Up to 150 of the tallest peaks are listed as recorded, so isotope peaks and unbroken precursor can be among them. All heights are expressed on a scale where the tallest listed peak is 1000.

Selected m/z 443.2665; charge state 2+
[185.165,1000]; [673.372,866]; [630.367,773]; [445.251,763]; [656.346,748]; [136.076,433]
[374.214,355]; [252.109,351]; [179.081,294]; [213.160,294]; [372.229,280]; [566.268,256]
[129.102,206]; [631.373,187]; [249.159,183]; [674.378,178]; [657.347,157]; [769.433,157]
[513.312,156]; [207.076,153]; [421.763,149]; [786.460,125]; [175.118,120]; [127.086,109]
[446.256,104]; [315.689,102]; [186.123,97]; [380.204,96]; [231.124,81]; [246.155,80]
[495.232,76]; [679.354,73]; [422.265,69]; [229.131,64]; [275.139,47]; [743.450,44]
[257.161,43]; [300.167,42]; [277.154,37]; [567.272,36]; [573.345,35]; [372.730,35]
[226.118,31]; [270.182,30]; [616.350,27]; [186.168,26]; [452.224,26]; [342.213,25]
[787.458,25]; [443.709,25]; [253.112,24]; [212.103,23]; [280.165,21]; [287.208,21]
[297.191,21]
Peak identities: y1 175.118, y2 246.155, y4 374.214, y5 445.251, y6 616.350, y7 673.372, y8 786.460, b2 213.160, b3 270.182, y2-NH3 229.131, y3-NH3 300.167, y7-NH3 656.346, y8-NH3 769.433, a2 185.165, internal LGK(+43.01) 342.213, a2 iso1 186.168, y5 iso1 446.256, y7-NH3 iso1 657.347, y7 iso1 674.378, y8 iso1 787.458
Best match: VLGK(+43.01)AGAAR
Estimated confidence: moderate, 80%
Not ruled out: (+43.01)-VLGKAGAAR [very low, 10%]
The fragments leave the site open.
Neutral mass: 884.518 Da

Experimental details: The proteins were cleaved with trypsin. Run on Q Exactive Plus.